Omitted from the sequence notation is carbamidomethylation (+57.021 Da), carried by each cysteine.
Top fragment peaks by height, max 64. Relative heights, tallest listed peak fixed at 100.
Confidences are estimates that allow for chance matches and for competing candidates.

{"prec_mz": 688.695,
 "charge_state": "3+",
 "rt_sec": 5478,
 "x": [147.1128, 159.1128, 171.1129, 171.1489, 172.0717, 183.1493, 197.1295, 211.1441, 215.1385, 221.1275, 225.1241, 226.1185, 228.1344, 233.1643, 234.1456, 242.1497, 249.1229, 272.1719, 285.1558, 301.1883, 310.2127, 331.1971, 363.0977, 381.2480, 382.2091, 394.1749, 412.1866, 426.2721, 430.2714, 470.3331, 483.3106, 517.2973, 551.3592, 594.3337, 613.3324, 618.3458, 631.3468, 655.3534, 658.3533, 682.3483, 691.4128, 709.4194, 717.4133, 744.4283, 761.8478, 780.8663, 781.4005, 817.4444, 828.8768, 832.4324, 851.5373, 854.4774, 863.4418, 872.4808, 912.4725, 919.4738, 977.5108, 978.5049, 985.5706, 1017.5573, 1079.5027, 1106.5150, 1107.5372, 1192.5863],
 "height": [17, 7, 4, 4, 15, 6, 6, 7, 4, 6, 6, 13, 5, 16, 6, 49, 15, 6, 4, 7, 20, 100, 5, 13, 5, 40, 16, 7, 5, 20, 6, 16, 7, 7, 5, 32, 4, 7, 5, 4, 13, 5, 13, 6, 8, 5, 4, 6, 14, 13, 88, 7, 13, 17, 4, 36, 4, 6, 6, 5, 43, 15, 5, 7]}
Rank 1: LQPLVASYLCSDVTSVPSK
Est. probability: 99%
Elemental formula: C91H150N22O30S
Precursor neutral mass: 2063.063 Da
Order taken from the database: L1-Q2, L4-V5, A6-S7, S15-V16
Annotated peaks: 147.1128 [y1]; 171.1129 [internal VA]; 183.1493 [internal PL-CO]; 197.1295 [internal VP]; 211.1441 [internal PL]; 225.1241 [b2-NH3]; 226.1185 [internal QP]; 234.1456 [y2]; 242.1497 [b2]; 310.2127 [internal PLV]; 331.1971 [y3]; 363.0977 [internal CSD]; 381.2480 [internal PLVA]; 517.2973 [y5]; 551.3592 [b5]; 618.3458 [y6]; 631.3468 [internal PLVASY]; 691.4128 [b7-H2O]; 709.4194 [b7]; 717.4133 [y7]; 832.4324 [y8]; 854.4774 [b8-H2O]; 863.4418 [y16^2+]; 872.4808 [b8]; 919.4738 [y9]; 985.5706 [b9]; 1079.5027 [y10]; 1192.5863 [y11]

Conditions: The sample originates from Homo sapiens. The sample: strain: U2OS; treatment: hydroxyurea; time: 24 h; extract: His10-SUMO-2 conjugate purification (denaturing). Enzyme used for proteolysis: trypsin. The data were collected using HCD fragmentation.